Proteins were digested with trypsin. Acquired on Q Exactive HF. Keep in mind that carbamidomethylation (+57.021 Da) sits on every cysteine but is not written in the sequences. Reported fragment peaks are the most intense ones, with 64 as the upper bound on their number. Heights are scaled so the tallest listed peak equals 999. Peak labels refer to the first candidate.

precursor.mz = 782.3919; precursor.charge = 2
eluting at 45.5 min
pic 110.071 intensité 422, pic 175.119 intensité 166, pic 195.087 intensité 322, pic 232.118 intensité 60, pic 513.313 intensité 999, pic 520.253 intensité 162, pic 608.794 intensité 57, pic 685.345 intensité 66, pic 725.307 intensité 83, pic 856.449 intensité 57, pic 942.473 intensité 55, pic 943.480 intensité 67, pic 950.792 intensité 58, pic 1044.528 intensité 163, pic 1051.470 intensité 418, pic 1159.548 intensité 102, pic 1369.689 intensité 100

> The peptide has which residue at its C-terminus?
Arginine (R)

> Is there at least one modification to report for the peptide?
Nope.

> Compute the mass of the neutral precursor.
Neutral mass = 2 × (m/z − 1.00728) = 1562.769 Da.

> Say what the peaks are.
{"175.119": "y1", "513.313": "y4", "856.449": "y7", "943.480": "y8", "1044.528": "y9", "1159.548": "y10", "1369.689": "y12", "685.345": "y12^2+", "195.087": "b2", "520.253": "b5", "1051.470": "b10", "110.071": "H immonium"}

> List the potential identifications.
HGPLDTSVEDPQLR (0.99)